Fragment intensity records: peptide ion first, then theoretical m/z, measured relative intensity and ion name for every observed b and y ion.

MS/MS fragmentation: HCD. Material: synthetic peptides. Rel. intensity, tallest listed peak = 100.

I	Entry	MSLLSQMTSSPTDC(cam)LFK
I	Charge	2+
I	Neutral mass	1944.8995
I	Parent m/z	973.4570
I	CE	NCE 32
mass, int, Annotation
147.1128, 10, y1
219.0798, 40, b2
294.1812, 24, y2
332.1638, 80, b3
407.2653, 10, y3
445.2479, 17, b4
532.2800, 9, b5
567.2960, 59, y4
660.3385, 10, b6
682.3229, 16, y5
751.3367, 1, y13++
783.3705, 5, y6
791.3790, 7, b7
864.4208, 1, y15++
880.4233, 100, y7
892.4267, 2, b8
967.4553, 47, y8
1054.4874, 49, y9
1155.5350, 73, y10
1286.5756, 51, y11
1379.6182, 2, b13
1414.6342, 13, y12
1501.6661, 44, y13
1614.7502, 7, y14
END

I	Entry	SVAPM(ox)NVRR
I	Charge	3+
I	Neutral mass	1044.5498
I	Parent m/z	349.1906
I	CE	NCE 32
mass, int, Annotation
175.1190, 100, y1
187.1077, 77, b2
258.1448, 2, b3
272.6693, 19, y4++
331.2201, 6, y2
346.1870, 5, y5++
355.1976, 4, b4
394.7134, 61, y6++
430.2320, 55, y7++
430.2885, 4, y3
479.7662, 4, y8++
544.3314, 18, y4
691.3668, 4, y5
END

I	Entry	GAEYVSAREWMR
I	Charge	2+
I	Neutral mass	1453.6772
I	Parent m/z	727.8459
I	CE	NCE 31
mass, int, Annotation
129.0659, 15, b2
175.1190, 100, y1
258.1085, 49, b3
421.1718, 17, b4
492.2387, 53, y3
599.2953, 80, y9++
621.2814, 12, y4
663.8166, 17, y10++
935.4516, 18, y7
963.4531, 38, b9
1280.5729, 24, b11
END

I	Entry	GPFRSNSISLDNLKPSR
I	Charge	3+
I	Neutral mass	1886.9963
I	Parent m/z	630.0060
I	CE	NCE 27
mass, int, Annotation
155.0815, 7, b2
175.1190, 22, y1
244.1530, 8, y4++
262.1510, 3, y2
300.6950, 5, y5++
357.7165, 51, y6++
359.2037, 100, y3
373.6826, 10, b7++
415.2299, 24, y7++
430.2247, 7, b8++
458.2510, 7, b4
471.7720, 13, y8++
473.7407, 16, b9++
487.2987, 78, y4
515.2880, 39, y9++
545.2831, 8, b5
587.7962, 24, b11++
600.3828, 23, y5
644.8177, 19, b12++
659.3260, 10, b6
701.3597, 28, b13++
714.4257, 33, y6
715.8835, 9, y13++
746.3580, 43, b7
765.4072, 8, b14++
813.9335, 5, b15++
829.4526, 54, y7
857.4496, 5, b16++
859.4421, 42, b8
942.5367, 22, y8
946.4741, 33, b9
1029.5687, 42, y9
1059.5582, 15, b10
1174.5851, 34, b11
1288.6281, 10, b12
1401.7122, 12, b13
END

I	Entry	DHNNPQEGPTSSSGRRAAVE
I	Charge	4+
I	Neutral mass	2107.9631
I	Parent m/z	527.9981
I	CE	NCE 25
mass, int, Annotation
148.0604, 5, y1
253.0931, 4, b2
289.6195, 15, b5++
353.6488, 17, b6++
367.1360, 3, b3
406.5460, 19, y12+++
418.1701, 17, b7++
425.5531, 8, y13+++
446.6808, 10, b8++
466.7491, 3, y9++
481.1790, 51, b4
510.2651, 7, y10++
543.6044, 47, y16+++
560.7889, 9, y11++
578.2318, 4, b5
609.3153, 59, y12++
637.8260, 96, y13++
702.3473, 100, y14++
706.2903, 9, b6
766.3766, 5, y15++
835.3329, 4, b7
892.3544, 3, b8
END

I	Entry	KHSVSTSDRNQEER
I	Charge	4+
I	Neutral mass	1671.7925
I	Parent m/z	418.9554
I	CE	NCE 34
mass, int, Annotation
175.1190, 35, y1
266.1612, 11, b2
304.1616, 51, y2
353.1932, 9, b3
416.2070, 44, y6++
473.7205, 11, y7++
517.2365, 100, y8++
561.2627, 7, y4
567.7603, 64, y9++
611.2764, 53, y10++
675.3057, 8, y5
END

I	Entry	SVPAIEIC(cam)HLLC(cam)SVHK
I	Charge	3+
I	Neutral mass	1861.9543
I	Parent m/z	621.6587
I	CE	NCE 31
mass, int, Annotation
147.1128, 7, y1
187.1077, 16, b2
284.1717, 12, y2
428.7391, 1, y7++
470.2722, 2, y4
497.2686, 4, y8++
577.2839, 6, y9++
630.3028, 8, y5
633.8259, 11, y10++
698.3472, 21, y11++
743.3868, 19, y6
754.8892, 55, y12++
790.4022, 41, b14++
790.4078, 41, y13++
838.9342, 100, y14++
856.4709, 9, y7
993.5298, 5, y8
1153.5605, 6, y9
END

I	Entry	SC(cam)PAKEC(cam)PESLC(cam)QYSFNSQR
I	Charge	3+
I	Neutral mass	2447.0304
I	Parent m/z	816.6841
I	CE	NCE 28
mass, int, Annotation
175.1190, 11, y1
248.0699, 95, b2
303.1775, 6, y2
326.1641, 1, y5++
345.1227, 2, b3
369.6801, 1, y6++
390.2096, 19, y3
416.1598, 6, b4
451.2118, 3, y7++
504.2525, 28, y4
515.2410, 5, y8++
530.2153, 6, b9++
544.2548, 2, b5
573.7313, 12, b10++
595.2564, 19, y9++
630.2734, 4, b11++
651.3209, 35, y5
651.7984, 4, y10++
673.2974, 7, b6
695.3145, 1, y11++
710.2887, 5, b12++
738.3529, 100, y6
774.3180, 6, b13++
808.3621, 13, y13++
833.3281, 21, b7
855.8497, 5, b14++
888.3774, 2, y14++
901.4163, 78, y7
1016.9462, 5, y16++
1029.4749, 49, y8
1052.4647, 3, y17++
1059.4233, 9, b9
1100.9911, 67, y18++
1146.4554, 9, b10
1189.5055, 44, y9
1259.5394, 15, b11
1302.5896, 8, y10
1389.6216, 9, y11
1419.5702, 5, b12
1547.6287, 3, b13
1615.7169, 5, y13
END

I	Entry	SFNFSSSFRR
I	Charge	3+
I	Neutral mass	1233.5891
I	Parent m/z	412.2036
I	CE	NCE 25
mass, int, Annotation
175.1190, 2, y1
235.1077, 6, b2
283.1639, 1, y4++
326.6799, 1, y5++
331.2201, 1, y2
349.1506, 1, b3
370.1959, 7, y6++
443.7301, 19, y7++
478.2885, 1, y3
496.2191, 1, b4
500.7516, 100, y8++
565.3205, 1, y4
574.2858, 8, y9++
652.3525, 1, y5
739.3846, 1, y6
END

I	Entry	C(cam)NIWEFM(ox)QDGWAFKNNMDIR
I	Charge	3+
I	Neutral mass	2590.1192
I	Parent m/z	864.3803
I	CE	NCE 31
mass, int, Annotation
175.1190, 19, y1
275.0808, 100, b2
288.2030, 81, y2
388.1649, 56, b3
403.2299, 3, y3
445.7293, 2, y7++
519.2635, 3, y8++
554.7820, 3, y9++
574.2442, 7, b4
648.3134, 11, y5
676.3324, 14, y11++
762.3563, 26, y6
797.8752, 8, y13++
871.3929, 12, y14++
890.4512, 21, y7
944.9271, 26, y15++
1009.4484, 30, y16++
1037.5197, 24, y8
1102.4880, 36, y17++
1108.5568, 26, y9
1159.0300, 7, y18++
1294.6361, 3, y10
1351.6576, 19, y11
1466.6846, 7, y12
END